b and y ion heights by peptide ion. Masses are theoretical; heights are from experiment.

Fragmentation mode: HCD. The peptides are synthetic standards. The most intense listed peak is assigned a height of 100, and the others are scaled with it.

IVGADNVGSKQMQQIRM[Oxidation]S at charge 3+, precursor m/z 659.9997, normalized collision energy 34
1408.7035; 5% "y(12)"
1309.6351; 31% "y(11)"
1252.6136; 8% "y(10)"
1165.5817; 6% "y(9)"
1037.4867; 28% "y(8)"
932.9539; 23% "y(17)^2"
909.4281; 24% "y(7)"
883.4196; 100% "y(16)^2"
854.9089; 9% "y(15)^2"
819.3903; 17% "y(14)^2"
778.3876; 26% "y(6)"
761.8769; 26% "y(13)^2"
704.8554; 18% "y(12)^2"
655.3212; 42% "y(11)^2"
650.3290; 24% "y(5)"
626.8105; 7% "y(10)^2"
583.2944; 7% "y(9)^2"
522.2704; 19% "y(4)"
409.1864; 27% "y(3)"
270.1812; 22% "b(3)"
253.0853; 5% "y(2)"
213.1598; 60% "b(2)"
106.0499; 6% "y(1)"

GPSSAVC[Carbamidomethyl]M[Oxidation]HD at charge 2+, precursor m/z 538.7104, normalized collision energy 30
922.3394; 100% "y(8)"
835.3073; 75% "y(7)"
748.2753; 62% "y(6)"
677.2382; 92% "y(5)"
578.1697; 76% "y(4)"
510.1997; 39% "y(9)^2"
499.2511; 6% "b(6)"
472.1917; 4% "b(9)^2"
418.1391; 22% "y(3)"
400.1827; 15% "b(5)"
374.6413; 4% "y(6)^2"
339.1227; 4% "y(5)^2"
329.1456; 10% "b(4)"
271.1037; 38% "y(2)"
242.1135; 46% "b(3)"
155.0815; 76% "b(2)"

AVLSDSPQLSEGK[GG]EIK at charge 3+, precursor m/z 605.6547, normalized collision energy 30
1444.7278; 1% "y(12)"
1329.7009; 2% "y(11)"
1242.6688; 17% "y(10)"
1145.6161; 5% "y(9)"
1017.5575; 24% "y(8)"
904.4734; 51% "y(7)"
822.9256; 35% "y(14)^2"
817.4414; 17% "y(6)"
798.3992; 3% "b(8)"
766.3835; 25% "y(13)^2"
722.8676; 8% "y(12)^2"
713.8622; 3% "b(13)^2"
688.3988; 24% "y(5)"
665.3541; 26% "y(11)^2"
631.3774; 4% "y(4)"
621.8381; 100% "y(10)^2"
573.2878; 4% "b(6)"
509.2824; 2% "y(8)^2"
486.2558; 2% "b(5)"
452.7404; 3% "y(7)^2"
409.2243; 1% "y(6)^2"
389.2395; 7% "y(3)"
371.2289; 5% "b(4)"
284.1969; 9% "b(3)"
260.1969; 10% "y(2)"
171.1128; 67% "b(2)"
147.1128; 12% "y(1)"

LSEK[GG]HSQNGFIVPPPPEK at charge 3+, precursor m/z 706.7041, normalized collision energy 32
1454.7386; 3% "b(12)"
1355.6703; 3% "b(11)"
1242.5862; 9% "b(10)"
1095.5177; 3% "b(9)"
1080.6088; 3% "y(10)"
1038.4963; 3% "b(8)"
1003.0105; 3% "y(17)^2"
924.4534; 4% "b(7)"
876.5189; 6% "y(8)"
796.3948; 3% "b(6)"
763.4349; 13% "y(7)"
727.8730; 3% "b(12)^2"
709.3628; 3% "b(5)"
678.3387; 7% "b(11)^2"
664.3665; 100% "y(6)"
621.7968; 19% "b(10)^2"
567.3137; 38% "y(5)"
548.2625; 7% "b(9)^2"
519.7518; 2% "b(8)^2"
470.2609; 33% "y(4)"
373.2082; 8% "y(3)"
332.6869; 17% "y(6)^2"
284.1605; 3% "y(5)^2"
201.1234; 5% "b(2)"
187.1077; 1% "y(3)^2"
147.1128; 4% "y(1)"